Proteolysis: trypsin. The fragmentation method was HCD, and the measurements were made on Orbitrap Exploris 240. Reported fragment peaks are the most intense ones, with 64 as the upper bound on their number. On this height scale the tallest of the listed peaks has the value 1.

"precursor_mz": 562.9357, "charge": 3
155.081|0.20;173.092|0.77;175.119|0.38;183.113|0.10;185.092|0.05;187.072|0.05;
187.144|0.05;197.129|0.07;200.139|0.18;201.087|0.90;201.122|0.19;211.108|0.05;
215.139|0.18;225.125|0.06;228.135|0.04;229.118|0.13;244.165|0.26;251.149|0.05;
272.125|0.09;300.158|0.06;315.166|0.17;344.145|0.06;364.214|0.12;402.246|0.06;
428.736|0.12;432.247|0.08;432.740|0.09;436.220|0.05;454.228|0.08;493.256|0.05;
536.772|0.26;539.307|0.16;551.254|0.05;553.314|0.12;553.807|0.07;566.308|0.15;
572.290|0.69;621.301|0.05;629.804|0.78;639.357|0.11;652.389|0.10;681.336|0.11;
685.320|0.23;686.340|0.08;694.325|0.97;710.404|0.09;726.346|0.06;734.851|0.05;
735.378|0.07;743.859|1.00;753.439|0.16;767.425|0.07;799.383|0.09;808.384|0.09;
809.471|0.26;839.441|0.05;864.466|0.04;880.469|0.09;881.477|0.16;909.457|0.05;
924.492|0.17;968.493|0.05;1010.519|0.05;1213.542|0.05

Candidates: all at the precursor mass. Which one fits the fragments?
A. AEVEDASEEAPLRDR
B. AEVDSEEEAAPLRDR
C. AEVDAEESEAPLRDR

The answer is A, AEVEDASEEAPLRDR.

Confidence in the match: very high
Peak identities:
* 173.092 = a2
* 175.119 = y1
* 187.072 = int DA
* 201.087 = b2
* 201.122 = int EV-28
* 211.108 = int EV-18
* 229.118 = int EV
* 300.158 = b3
* 344.145 = int VED
* 364.214 = y6(2+)
* 428.736 = y7(2+)
* 493.256 = y8(2+)
* 536.772 = y9(2+)
* 572.290 = y10(2+)
* 629.804 = y11(2+)
* 639.357 = y5-17
* 685.320 = y12-18(2+)
* 694.325 = y12(2+)
* 734.851 = y13-18(2+)
* 743.859 = y13(2+)
* 799.383 = y14-18(2+)
* 808.384 = y14(2+)
* 839.441 = y7-17